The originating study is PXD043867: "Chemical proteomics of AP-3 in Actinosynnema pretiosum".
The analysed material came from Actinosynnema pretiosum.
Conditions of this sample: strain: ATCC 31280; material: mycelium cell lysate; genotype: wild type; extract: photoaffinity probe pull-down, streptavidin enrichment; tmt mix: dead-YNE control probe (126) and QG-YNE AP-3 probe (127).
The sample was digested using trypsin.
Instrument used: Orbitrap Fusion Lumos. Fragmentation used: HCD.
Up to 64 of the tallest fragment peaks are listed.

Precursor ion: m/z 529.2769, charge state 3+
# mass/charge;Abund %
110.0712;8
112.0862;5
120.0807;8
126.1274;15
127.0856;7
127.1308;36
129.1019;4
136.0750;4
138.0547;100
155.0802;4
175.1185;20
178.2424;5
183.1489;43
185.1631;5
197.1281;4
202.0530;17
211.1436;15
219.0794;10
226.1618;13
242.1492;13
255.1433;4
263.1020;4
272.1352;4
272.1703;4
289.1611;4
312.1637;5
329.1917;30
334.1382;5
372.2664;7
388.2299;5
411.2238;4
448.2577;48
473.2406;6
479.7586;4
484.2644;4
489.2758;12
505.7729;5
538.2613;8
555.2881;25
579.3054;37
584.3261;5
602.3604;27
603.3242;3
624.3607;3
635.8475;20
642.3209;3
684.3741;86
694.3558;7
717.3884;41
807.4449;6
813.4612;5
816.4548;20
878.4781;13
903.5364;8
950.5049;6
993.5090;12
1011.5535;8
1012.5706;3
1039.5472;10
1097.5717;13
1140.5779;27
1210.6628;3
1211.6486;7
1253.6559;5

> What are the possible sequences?
AM[+15.9949]PIFDALRPEGPR, very high

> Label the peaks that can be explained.
immonium R-NH3 = 112.0862; immonium F = 120.0807; b2-CH4SO = 155.0802; y1 = 175.1185; internal PI-CO = 183.1489; internal PI = 211.1436; b2 = 219.0794; y2-NH3 = 255.1433; internal FD = 263.1020; y2 = 272.1703; y3-NH3 = 312.1637; y3 = 329.1917; internal FDA = 334.1382; y8++ = 448.2577; internal PIFD = 473.2406; y9++ = 505.7729; y5-NH3 = 538.2613; y5 = 555.2881; y10++ = 579.3054; y11++ = 635.8475; y12++ = 684.3741; y6-NH3 = 694.3558; y7-NH3 = 807.4449; y8-NH3 = 878.4781; y9-NH3 = 993.5090; y10-NH3 = 1140.5779; y11-NH3 = 1253.6559

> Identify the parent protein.
Decarboxylating 6-phosphogluconate dehydrogenase (gnd, A0AA45L224), residues 136 to 149.

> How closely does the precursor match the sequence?
With a calculated m/z of 529.2767, the error comes to +0.4 ppm.

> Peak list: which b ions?
b2.

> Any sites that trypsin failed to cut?
No site was missed.